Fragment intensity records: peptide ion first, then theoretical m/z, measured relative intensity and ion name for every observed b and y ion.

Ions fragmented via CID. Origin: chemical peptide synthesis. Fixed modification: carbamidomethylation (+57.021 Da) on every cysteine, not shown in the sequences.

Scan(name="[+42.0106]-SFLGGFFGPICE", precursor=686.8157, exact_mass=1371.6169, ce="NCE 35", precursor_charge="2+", x=[277.1183, 308.0911, 390.2024, 447.2238, 504.2453, 518.2279, 575.2494, 651.3137, 722.3178, 798.3821, 855.4036, 869.3862, 926.4077, 983.4291, 1065.5404, 1096.5132, 1225.5710], RelativeIntensity=[0.030, 0.130, 0.120, 0.090, 0.120, 0.270, 0.460, 1.000, 0.230, 0.370, 0.310, 0.060, 0.140, 0.140, 0.160, 0.030, 0.090], ann=["b2+", "y2+", "b3+", "b4+", "b5+", "y4+", "y5+", "b6+", "y6+", "b7+", "b8+", "y7+", "y8+", "y9+", "b10+", "y10+", "b11+"])

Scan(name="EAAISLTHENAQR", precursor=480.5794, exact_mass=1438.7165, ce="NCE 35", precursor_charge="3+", x=[303.1775, 374.2146, 377.6832, 428.2070, 484.7491, 488.2576, 528.2651, 584.8071, 585.3243, 617.3002, 620.3256], RelativeIntensity=[0.016, 0.032, 0.161, 0.516, 0.177, 0.016, 1.000, 0.113, 0.145, 0.032, 0.161], ann=["y2+", "y3+", "y6++", "y7++", "y8++", "y4+", "y9++", "y10++", "b6+", "y5+", "y11++"])

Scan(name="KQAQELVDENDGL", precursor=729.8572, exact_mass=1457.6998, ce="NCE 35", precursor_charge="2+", x=[304.1503, 328.1979, 418.1932, 456.2565, 521.2642, 547.2358, 578.2856, 585.2991, 635.7991, 662.2628, 664.3099, 698.3832, 761.3312, 797.4516, 874.4153, 912.4785, 1003.4578, 1041.5211, 1131.5165, 1155.5641, 1202.5536, 1270.5909], RelativeIntensity=[0.020, 0.020, 0.070, 0.050, 0.010, 0.050, 0.040, 0.120, 0.140, 0.510, 0.100, 0.270, 0.170, 1.000, 0.120, 0.170, 0.080, 0.160, 0.030, 0.080, 0.030, 0.020], ann=["y3+", "b3+", "y4+", "b4+", "b9++", "y5+", "b10++", "b5+", "b11++", "y6+", "b12++", "b6+", "y7+", "b7+", "y8+", "b8+", "y9+", "b9+", "y10+", "b10+", "y11+", "b11+"])

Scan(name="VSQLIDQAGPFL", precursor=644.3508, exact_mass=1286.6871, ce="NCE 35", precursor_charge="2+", x=[279.1703, 315.1663, 376.2231, 428.2504, 433.2445, 504.2816, 541.3344, 632.3402, 656.3614, 747.3672, 784.4199, 855.4570, 860.4512, 912.4785, 973.5353, 1009.5313, 1156.5997], RelativeIntensity=[0.020, 0.020, 0.050, 0.080, 0.130, 0.110, 0.760, 0.140, 0.090, 1.000, 0.100, 0.160, 0.080, 0.060, 0.030, 0.020, 0.050], ann=["y2+", "b3+", "y3+", "b4+", "y4+", "y5+", "b5+", "y6+", "b6+", "y7+", "b7+", "b8+", "y8+", "b9+", "y9+", "b10+", "b11+"])

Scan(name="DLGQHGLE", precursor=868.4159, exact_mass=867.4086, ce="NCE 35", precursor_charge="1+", x=[414.1983, 455.2249, 551.2573, 583.2834, 608.2787, 640.3049, 721.3628, 753.3890], RelativeIntensity=[0.010, 0.330, 0.330, 0.030, 0.270, 0.220, 1.000, 0.510], ann=["b4+", "y4+", "b5+", "y5+", "b6+", "y6+", "b7+", "y7+"])